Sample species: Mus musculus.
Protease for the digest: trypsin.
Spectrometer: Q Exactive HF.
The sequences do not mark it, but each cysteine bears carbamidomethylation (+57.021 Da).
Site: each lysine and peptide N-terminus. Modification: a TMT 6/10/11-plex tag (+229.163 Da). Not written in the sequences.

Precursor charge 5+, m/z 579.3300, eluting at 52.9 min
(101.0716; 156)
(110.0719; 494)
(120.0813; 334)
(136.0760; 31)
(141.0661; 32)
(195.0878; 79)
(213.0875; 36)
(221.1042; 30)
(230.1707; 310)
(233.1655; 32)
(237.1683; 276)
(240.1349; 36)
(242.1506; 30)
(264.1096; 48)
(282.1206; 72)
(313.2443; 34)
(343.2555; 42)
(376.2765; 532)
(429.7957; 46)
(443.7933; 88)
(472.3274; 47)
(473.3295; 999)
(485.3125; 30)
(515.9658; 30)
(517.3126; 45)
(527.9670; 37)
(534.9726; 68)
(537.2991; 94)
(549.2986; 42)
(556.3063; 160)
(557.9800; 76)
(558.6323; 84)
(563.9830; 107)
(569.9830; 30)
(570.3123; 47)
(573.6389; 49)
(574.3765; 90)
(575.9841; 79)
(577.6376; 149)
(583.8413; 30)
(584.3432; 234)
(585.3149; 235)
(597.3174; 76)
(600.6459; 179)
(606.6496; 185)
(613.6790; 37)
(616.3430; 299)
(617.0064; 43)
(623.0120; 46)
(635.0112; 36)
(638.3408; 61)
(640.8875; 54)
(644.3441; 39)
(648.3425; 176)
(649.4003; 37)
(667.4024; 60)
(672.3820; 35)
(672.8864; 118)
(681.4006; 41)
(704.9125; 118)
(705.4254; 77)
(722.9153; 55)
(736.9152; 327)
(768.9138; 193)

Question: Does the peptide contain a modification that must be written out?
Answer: Yes, specifically oxidation on M5 and oxidation on M6.

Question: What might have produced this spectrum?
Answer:
* LKGEM(ox)M(ox)DLQHGSLFLQTPK | highly likely

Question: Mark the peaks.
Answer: 376.2765 (y1), 473.3295 (y2), 237.1683 (y2^2), 574.3765 (y3), 343.2555 (b1), 443.7933 (b4^2), 517.3126 (b5^2), 648.3425 (b7^2), 768.9138 (b9^2), 558.6323 (b10^3), 577.6376 (b11^3), 606.6496 (b12^3), 644.3441 (b13^3), 195.0878 (int(HG)), 242.1506 (int(LQ)), 264.1096 (int(HGS-H2O)), 282.1206 (int(HGS)), 101.0716 (immonium Q), 110.0719 (immonium H), 120.0813 (immonium F), 230.1707 (cleaved tag)

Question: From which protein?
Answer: L-lactate dehydrogenase B chain (Ldhb, P16125), residues 59 to 77.

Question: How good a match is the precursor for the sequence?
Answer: Calculated m/z 579.3244 implies an error of +9.6 ppm.

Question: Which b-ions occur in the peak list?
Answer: b1, b4, b5, b7, b9, b10, b11, b12 and b13.